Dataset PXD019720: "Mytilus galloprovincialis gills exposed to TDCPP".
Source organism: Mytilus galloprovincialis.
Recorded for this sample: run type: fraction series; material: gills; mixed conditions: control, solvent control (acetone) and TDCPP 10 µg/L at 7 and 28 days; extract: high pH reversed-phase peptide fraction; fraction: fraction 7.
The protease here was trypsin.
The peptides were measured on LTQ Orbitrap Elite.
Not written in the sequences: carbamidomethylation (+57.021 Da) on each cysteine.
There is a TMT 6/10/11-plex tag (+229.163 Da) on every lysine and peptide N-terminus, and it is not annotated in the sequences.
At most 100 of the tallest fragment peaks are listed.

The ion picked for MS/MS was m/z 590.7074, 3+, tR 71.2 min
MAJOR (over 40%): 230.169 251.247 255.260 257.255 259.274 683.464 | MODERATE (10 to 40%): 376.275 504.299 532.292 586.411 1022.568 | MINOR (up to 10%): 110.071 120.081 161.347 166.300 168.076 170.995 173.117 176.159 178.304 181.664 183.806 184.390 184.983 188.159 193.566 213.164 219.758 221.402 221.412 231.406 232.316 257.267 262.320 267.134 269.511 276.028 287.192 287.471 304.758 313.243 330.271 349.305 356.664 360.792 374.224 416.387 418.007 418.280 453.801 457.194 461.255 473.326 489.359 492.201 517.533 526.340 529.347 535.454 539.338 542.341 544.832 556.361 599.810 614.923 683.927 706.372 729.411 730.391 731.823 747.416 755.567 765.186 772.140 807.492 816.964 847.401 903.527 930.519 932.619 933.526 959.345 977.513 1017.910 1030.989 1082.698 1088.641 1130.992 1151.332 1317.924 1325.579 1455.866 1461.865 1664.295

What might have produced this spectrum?
GSSAPTKPPIK
Confidence: confident

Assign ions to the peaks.
230.17 -> intact tag | 287.19 -> b1 | 374.22 -> b2 | 376.28 -> y1 | 461.26 -> b3 | 489.36 -> y2 | 504.30 -> a4 | 532.29 -> b4 | 586.41 -> y3 | 683.46 -> y4 | 730.39 -> b6

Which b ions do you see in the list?
b1, b2, b3, b4 and b6.

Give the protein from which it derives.
Serine-threonine/tyrosine-protein kinase catalytic domain-containing protein (MGAL_10B041176, A0A8B6ERX5), residues 105 to 115 (not unique: other genes encoding it, 1).

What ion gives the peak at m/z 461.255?
mz=461.255; ion=b3; description=the first 3 residues (GSS), charge 1+

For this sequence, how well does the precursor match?
Using the theoretical m/z of 590.7079, one obtains an error of -0.9 ppm.